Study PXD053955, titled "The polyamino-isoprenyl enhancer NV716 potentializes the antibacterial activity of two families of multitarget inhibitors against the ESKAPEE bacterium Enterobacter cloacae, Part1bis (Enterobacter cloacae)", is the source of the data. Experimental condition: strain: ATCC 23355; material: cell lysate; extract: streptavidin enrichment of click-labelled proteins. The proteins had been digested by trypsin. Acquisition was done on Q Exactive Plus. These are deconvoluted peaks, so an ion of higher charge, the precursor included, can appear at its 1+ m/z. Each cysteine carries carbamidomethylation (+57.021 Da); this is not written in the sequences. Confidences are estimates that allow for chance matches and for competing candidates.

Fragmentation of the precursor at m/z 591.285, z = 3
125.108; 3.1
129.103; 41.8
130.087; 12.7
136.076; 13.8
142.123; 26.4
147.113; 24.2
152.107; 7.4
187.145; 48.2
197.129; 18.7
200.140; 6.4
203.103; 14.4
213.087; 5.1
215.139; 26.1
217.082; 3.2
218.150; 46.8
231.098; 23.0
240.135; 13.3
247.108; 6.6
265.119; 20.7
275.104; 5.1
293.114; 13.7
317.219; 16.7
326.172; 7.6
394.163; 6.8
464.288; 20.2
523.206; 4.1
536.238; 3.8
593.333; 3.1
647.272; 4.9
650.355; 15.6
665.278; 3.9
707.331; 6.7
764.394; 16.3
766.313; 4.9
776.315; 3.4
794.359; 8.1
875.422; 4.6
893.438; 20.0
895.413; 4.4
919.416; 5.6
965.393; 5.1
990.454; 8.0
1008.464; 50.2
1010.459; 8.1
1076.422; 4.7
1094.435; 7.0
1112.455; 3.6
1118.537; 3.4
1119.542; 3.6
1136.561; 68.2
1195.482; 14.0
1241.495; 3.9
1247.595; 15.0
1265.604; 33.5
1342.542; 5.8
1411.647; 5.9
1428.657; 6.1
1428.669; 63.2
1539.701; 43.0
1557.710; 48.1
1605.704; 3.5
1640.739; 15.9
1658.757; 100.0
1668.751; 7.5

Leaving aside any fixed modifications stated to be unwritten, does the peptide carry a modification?
Modifications to report: none.

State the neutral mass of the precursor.
1770.833 Da, from (m/z − 1.00728) × 3.

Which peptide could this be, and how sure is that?
ITEYEKDENGEFVAK [99%]

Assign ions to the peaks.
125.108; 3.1 [?]
129.103; 41.8 [y1-H2O+]
130.087; 12.7 [y1-NH3+]
136.076; 13.8 [imm. Y]
142.123; 26.4 [?]
147.113; 24.2 [y1+]
152.107; 7.4 [?]
187.145; 48.2 [a2+]
197.129; 18.7 [b2-H2O+]
200.140; 6.4 [y2-H2O+]
203.103; 14.4 [internal TE-CO]
213.087; 5.1 [internal TE-H2O]
215.139; 26.1 [b2+]
217.082; 3.2 [?]
218.150; 46.8 [y2+]
231.098; 23.0 [internal TE]
240.135; 13.3 [?]
247.108; 6.6 [?]
265.119; 20.7 [internal EY-CO]
275.104; 5.1 [internal EY-H2O]
293.114; 13.7 [internal EY]
317.219; 16.7 [y3+]
326.172; 7.6 [b3-H2O+]
394.163; 6.8 [internal TEY]
464.288; 20.2 [y4+]
523.206; 4.1 [internal TEYE]
536.238; 3.8 [internal YEKD]
593.333; 3.1 [y5+]
647.272; 4.9 [?]
650.355; 15.6 [y6+]
665.278; 3.9 [?]
707.331; 6.7 [?]
764.394; 16.3 [?]
766.313; 4.9 [?]
776.315; 3.4 [?]
794.359; 8.1 [?]
875.422; 4.6 [y8-H2O+]
893.438; 20.0 [y8+]
895.413; 4.4 [?]
919.416; 5.6 [?]
965.393; 5.1 [?]
990.454; 8.0 [?]
1008.464; 50.2 [?]
1010.459; 8.1 [?]
1076.422; 4.7 [?]
1094.435; 7.0 [?]
1112.455; 3.6 [?]
1118.537; 3.4 [?]
1119.542; 3.6 [y10-NH3+]
1136.561; 68.2 [y10+]
1195.482; 14.0 [?]
1241.495; 3.9 [?]
1247.595; 15.0 [y11-H2O+]
1265.604; 33.5 [y11+]
1342.542; 5.8 [?]
1411.647; 5.9 [y12-NH3+]
1428.657; 6.1 [?]
1428.669; 63.2 [y12+]
1539.701; 43.0 [y13-H2O+]
1557.710; 48.1 [y13+]
1605.704; 3.5 [?]
1640.739; 15.9 [y14-H2O+]
1658.757; 100.0 [y14+]
1668.751; 7.5 [?]